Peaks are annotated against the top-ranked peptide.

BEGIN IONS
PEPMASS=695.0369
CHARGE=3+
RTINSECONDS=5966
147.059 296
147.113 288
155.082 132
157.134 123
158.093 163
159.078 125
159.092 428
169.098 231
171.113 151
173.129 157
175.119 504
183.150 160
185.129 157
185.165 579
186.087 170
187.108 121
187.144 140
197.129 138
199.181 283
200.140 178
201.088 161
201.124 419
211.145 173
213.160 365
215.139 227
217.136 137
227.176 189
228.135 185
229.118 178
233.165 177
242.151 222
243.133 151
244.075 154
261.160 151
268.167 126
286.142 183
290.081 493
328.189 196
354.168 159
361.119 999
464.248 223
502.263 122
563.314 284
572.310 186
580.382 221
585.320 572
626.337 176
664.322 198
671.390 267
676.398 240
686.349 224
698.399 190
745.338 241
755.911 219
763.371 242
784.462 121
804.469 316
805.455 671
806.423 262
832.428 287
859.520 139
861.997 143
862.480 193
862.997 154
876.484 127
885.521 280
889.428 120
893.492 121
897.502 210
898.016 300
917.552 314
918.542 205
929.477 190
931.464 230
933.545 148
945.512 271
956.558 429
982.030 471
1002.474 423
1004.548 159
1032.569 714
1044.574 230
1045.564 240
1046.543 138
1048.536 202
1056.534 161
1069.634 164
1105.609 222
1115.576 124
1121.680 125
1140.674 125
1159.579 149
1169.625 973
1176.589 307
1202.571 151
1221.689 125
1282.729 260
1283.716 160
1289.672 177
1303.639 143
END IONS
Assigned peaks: none
Match: no peptide assigned
Precursor neutral mass: 2082.089 Da

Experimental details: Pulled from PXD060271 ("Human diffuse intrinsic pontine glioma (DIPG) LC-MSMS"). Sample: Homo sapiens. The sample: material: cells; extract: anti-Flag immunoprecipitation. Peptides were generated by digestion with trypsin. Instrument: Q Exactive HF, HCD.